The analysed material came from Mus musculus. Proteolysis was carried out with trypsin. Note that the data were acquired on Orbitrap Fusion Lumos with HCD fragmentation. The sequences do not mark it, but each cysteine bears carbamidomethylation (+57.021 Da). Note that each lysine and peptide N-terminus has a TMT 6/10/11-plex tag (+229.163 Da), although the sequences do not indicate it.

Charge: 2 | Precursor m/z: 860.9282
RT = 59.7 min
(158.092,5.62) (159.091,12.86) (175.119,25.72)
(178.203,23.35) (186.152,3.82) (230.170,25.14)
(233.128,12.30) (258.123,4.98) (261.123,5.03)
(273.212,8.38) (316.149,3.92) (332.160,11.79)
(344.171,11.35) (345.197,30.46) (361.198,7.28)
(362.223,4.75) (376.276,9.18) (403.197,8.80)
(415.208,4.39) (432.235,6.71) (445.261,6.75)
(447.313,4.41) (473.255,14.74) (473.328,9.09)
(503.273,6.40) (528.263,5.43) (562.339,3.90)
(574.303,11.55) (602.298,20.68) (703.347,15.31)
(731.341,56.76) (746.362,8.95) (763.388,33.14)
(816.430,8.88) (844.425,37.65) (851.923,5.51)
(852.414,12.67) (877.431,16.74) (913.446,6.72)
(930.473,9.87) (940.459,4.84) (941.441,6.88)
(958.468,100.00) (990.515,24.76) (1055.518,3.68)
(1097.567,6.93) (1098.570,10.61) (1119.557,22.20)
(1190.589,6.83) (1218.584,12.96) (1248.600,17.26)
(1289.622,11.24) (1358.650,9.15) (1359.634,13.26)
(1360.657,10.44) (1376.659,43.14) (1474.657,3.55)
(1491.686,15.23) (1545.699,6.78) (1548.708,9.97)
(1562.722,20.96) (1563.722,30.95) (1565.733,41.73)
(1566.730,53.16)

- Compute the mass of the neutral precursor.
  First m/z − 1.00728, then × 2: 1719.842 Da.

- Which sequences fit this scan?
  {"DQEELNPYAAWR": "99%"}

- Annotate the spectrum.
  b6+ = 958.468, b4+ = 731.341, y11+ = 1376.659, b5+ = 844.425, y6+ = 763.388, b1+ = 345.197, y1+ = 175.119, intact tag = 230.170, y8+ = 990.515, y9+ = 1119.557, b3+ = 602.298, y10+ = 1248.600, y7+ = 877.431, a4+ = 703.347, b2+ = 473.255, y11-NH3+ = 1359.634, b8+ = 1218.584, Imm-W = 159.091, p-NH3++ = 852.414, internal PY-CO = 233.128, internal PYA = 332.160, a3+ = 574.303, y2-NH3+ = 344.171, b9+ = 1289.622, b10+ = 1360.657, a6+ = 930.473, y11-H2O+ = 1358.650, y6-NH3+ = 746.362, a5+ = 816.430, internal PYAA = 403.197, y2+ = 361.198, b6-NH3+ = 941.441, a8+ = 1190.589, a2+ = 445.261, y3+ = 432.235, y4+ = 503.273, y1-NH3+ = 158.092, p-H2O++ = 851.923, internal PY = 261.123, internal AW = 258.123, b6-H2O+ = 940.459, y3-NH3+ = 415.208, b7+ = 1055.518

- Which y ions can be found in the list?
  y1, y2, y3, y4, y6, y7, y8, y9, y10 and y11.

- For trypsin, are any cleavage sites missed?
  Zero.

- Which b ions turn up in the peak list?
  b1, b2, b3, b4, b5, b6, b7, b8, b9 and b10.